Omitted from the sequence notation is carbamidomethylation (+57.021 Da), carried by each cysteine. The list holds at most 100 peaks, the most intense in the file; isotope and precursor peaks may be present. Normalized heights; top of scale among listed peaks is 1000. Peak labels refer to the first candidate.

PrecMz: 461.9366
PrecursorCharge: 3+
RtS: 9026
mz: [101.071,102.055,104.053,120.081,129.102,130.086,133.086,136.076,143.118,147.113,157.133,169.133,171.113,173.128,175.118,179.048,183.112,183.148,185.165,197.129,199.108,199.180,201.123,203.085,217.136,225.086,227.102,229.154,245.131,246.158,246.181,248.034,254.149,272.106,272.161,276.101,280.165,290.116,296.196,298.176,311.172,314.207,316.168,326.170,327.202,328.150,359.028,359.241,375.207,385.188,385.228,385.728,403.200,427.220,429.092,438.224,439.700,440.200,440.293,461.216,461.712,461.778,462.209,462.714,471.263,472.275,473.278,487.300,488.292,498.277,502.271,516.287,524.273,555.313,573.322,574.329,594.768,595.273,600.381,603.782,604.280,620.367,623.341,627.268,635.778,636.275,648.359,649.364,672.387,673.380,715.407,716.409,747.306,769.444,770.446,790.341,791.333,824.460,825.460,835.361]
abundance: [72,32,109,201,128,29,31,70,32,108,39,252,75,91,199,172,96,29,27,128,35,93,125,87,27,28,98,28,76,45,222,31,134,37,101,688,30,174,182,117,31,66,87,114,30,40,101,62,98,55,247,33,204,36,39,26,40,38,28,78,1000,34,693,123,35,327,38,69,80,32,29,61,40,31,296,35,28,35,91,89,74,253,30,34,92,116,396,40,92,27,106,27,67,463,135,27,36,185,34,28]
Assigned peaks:
- Imm-E, 102.055
- Imm-M, 104.053
- y1-H2O, 129.102
- y1-NH3, 130.086
- y1, 147.113
- a2, 173.128
- b2-H2O, 183.112
- b2, 201.123
- y2-NH3, 229.154
- y2, 246.181
- b3-H2O, 254.149
- internal SAM-H2O, 272.106
- b3, 272.161
- internal PVT-H2O, 280.165
- internal SAM, 290.116
- internal VPV, 296.196
- internal PVT, 298.176
- internal AML, 316.168
- internal PEV, 326.170
- internal TPE, 328.150
- a4, 375.207
- b4-H2O, 385.188
- y7(2+), 385.228
- y7(2+) isotope, 385.728
- b4, 403.200
- internal VTPE, 427.220
- y4, 472.275
- y4 isotope, 473.278
- a5, 488.292
- b5-H2O, 498.277
- b5, 516.287
- internal PVTPE, 524.273
- y5-H2O, 555.313
- y5, 573.322
- y5 isotope, 574.329
- internal PVTPEV, 623.341
- y6, 672.387
- y7, 769.444
- y7 isotope, 770.446
Leading candidate: LSAMLVPVTPEVK
ID confidence: very high, 99%
Chemical formula: C63H110N14O18S
Calculated monoisotopic mass: 1382.7843 Da
Share of listed intensity explained: 39%
Source protein: High mobility group nucleosome-binding domain-containing protein 5 (HMGN5, P82970)
Location: 23-35
Precursor neutral mass: 1382.788 Da
Residues whose order the peaks leave open: L1-S2, P10-E11

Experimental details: Biological source: Homo sapiens. Experimental condition: material: colorectal tissue, microdissected cells (FFPE); clinical group: normal mucosa. The protease used was trypsin. The peptide ions were fragmented by HCD.